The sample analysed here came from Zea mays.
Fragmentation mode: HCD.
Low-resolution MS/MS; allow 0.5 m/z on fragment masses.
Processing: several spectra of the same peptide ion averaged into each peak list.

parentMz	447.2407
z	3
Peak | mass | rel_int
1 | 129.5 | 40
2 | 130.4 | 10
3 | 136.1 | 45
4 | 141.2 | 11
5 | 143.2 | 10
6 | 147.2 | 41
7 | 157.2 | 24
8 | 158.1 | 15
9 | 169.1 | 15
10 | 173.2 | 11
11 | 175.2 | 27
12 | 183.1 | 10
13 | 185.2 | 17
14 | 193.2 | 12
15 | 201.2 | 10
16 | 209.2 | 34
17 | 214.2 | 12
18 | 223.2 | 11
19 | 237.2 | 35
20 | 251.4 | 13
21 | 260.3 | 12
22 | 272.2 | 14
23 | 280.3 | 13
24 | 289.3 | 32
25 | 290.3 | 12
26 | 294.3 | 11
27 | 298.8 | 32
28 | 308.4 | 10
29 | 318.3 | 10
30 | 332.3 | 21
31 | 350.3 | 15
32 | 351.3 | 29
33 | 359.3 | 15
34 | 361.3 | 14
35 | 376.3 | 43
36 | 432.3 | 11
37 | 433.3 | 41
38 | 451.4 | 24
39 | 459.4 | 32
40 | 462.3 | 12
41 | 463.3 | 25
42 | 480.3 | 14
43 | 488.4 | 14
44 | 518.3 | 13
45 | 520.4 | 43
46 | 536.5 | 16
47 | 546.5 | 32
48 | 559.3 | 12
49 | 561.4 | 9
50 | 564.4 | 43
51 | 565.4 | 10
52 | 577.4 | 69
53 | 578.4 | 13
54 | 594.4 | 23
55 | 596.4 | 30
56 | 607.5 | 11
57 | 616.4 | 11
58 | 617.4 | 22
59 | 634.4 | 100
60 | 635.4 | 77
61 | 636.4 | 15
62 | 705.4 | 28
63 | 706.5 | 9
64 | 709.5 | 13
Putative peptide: HVLTLAAGGGSSGGR
ID confidence: 99%
Modifications: none
Elemental formula: C55H94N20O19
Share of listed intensity explained: 49%
Backbone bonds with an ion: 12 of 14
Order not shown by the fragments: H1-V2
Labelled peaks: 157.2 (y1-H2O), 175.2 (y1), 209.2 (a2), 214.2 (y2-H2O), 237.2 (b2), 272.2 (y3-NH3), 289.3 (y3), 332.3 (b3-H2O), 350.3 (b3), 359.3 (y4-NH3), 376.3 (y4), 433.3 (b4-H2O), 451.4 (b4), 463.3 (y5), 520.4 (y6), 536.5 (a5), 564.4 (b5), 565.4 (b5 M+1), 577.4 (y7), 578.4 (y7 M+1), 607.5 (a6), 617.4 (b6-H2O), 634.4 (y8), 705.4 (y9)